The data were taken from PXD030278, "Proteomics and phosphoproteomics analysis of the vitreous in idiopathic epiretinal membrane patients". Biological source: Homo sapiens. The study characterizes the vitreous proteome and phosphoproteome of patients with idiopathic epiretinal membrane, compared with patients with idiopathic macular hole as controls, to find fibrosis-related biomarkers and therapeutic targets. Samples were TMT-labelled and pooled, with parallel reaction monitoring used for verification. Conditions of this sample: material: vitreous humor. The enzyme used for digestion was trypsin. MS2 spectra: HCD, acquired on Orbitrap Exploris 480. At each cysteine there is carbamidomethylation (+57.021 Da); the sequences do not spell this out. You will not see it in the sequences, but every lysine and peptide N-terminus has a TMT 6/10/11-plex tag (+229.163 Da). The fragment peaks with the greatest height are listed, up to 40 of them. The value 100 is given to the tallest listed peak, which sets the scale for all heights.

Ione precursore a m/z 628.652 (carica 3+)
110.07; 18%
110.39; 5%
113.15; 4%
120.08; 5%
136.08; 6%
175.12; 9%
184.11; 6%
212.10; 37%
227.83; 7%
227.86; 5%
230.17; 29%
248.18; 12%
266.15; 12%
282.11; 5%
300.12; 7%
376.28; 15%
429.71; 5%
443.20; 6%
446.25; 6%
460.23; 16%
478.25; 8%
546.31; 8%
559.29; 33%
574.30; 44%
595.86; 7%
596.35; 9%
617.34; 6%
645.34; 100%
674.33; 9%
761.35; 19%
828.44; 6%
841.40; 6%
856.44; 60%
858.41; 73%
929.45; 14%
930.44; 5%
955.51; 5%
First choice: TDGAAPNVAPSDVGGGGGR
Probability correct: 99%
Modified residues: only the fixed ones; Chemical formula: C74[13C]4H127N24[15N]O29; Theoretical neutral mass: 1882.9336 Da; Matched intensity: 80%; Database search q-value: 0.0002; Organism: Homo sapiens
Peaks accounted for: 175.12 is y(1), 460.23 is y(6), 559.29 is y(7), 674.33 is y(8), 761.35 is y(9), 858.41 is y(10), 429.71 is y(10)(2+), 929.45 is y(11), 446.25 is b(2), 574.30 is b(4), 645.34 is b(5), 856.44 is b(7), 955.51 is b(8), 443.20 is y(6)-NH3, 546.31 is a(4), 617.34 is a(5), 828.44 is a(7), 184.11 is PN-CO internal, 212.10 is PN internal, 282.11 is PSD-H2O internal, 300.12 is PSD internal, 230.17 is cleaved tag